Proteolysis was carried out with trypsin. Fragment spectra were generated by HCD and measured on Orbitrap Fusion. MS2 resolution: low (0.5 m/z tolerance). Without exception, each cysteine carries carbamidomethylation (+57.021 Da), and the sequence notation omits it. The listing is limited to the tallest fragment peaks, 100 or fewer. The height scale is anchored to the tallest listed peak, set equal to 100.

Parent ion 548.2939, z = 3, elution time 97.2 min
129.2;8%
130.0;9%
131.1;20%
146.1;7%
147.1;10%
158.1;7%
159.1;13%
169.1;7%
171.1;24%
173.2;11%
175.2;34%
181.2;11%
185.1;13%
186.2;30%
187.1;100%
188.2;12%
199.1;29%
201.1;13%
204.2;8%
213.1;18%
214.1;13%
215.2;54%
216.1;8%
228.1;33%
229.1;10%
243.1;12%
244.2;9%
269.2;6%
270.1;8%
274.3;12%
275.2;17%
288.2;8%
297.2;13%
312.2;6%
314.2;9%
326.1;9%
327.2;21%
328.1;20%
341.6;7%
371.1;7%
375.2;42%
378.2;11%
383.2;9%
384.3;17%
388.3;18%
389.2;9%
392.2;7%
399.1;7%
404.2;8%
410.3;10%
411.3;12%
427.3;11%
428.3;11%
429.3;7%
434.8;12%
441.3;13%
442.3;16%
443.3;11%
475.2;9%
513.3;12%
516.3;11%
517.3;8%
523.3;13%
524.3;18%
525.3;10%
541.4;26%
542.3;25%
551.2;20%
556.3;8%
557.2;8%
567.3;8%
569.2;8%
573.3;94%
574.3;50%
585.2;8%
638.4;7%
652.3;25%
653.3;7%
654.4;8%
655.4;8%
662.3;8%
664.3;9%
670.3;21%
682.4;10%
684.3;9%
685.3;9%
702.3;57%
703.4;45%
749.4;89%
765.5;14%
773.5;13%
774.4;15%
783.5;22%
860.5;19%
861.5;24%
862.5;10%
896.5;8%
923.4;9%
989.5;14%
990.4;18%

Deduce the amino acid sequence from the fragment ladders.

A precursor at m/z 548.2939 with charge 3+ means a neutral mass of 1641.860 Da.

From a start of water plus a proton (19.018), the y ions read from the C-terminal end:
y1 175.2: +156.2 = R
y2 274.3: +99.1 = V
y3 388.3: +114.0 = N
y4 516.3: +128.0 = K/Q
y5 573.3: +57.0 = G
y6 702.3: +129.0 = E
y7 773.5: +71.2 = A
y8 860.5: +87.0 = S
y9 989.5: +129.0 = E
From the final y ion to the full peptide (MH+): 653.4 = an unresolved gap

From the N-terminus, the b series, with one proton (1.007) as its origin:
b2 215.2: +214.2 = a gap that fits D + V, or L/I + T (order open)
b4 442.3: +227.1 = a gap that fits A + R, or K/Q + V, or L/I + N (order open)
b5 541.4: +99.1 = V
b6 654.4: +113.0 = L/I
b7 783.5: +129.1 = E

Partial sequence: <214.2><227.1>VLESAEG(K/Q)NVR. Any L could be I.

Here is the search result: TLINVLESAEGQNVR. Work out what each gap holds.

214.2 Da is TL, whose residues add up to 214.132.
227.1 Da is IN, whose residues add up to 227.127.
Its calculated mass is 1641.869 Da, and the precursor gives 1641.860.

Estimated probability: 99%
Fragment annotation:
  175.2 y1
  274.3 y2
  388.3 y3
  516.3 y4
  573.3 y5
  702.3 y6
  773.5 y7
  860.5 y8
  989.5 y9
  215.2 b2
  442.3 b4
  541.4 b5
  654.4 b6
  783.5 b7
  392.2 b7++
  158.1 y1-NH3
  556.3 y5-NH3
  684.3 y6-H2O
  523.3 b5-H2O
  524.3 b5-NH3
  765.5 b7-H2O
  187.1 a2
  513.3 a5
  685.3 b13++ or y6-NH3